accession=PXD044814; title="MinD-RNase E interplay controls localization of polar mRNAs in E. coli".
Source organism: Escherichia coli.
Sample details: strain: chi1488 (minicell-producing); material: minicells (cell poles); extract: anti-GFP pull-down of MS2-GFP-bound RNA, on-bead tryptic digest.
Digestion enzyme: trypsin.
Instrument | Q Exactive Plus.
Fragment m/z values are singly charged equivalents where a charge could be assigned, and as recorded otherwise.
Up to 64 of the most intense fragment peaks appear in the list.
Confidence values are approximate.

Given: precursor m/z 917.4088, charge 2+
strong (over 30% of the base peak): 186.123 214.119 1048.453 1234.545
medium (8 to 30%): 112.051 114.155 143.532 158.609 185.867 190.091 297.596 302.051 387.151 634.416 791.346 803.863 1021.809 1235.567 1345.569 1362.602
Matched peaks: {"186.123": "a2", "214.119": "b2", "387.151": "internal EEQ", "791.346": "y6", "1048.453": "y8", "1234.545": "y10", "1345.569": "y11-NH3", "1362.602": "y11"}
Best hit: NVEEQSVQETEQEER - 90%
Elemental formula: C72H116N22O34
Theoretical neutral mass: 1832.8024 Da
Intensity explained: 66%
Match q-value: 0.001
Neutral mass: 1832.803 Da
Peptide ends: one end was not made by the enzyme
Residues whose order the peaks leave open: N1-V2, S6-V7, Q8-E9, T10-R15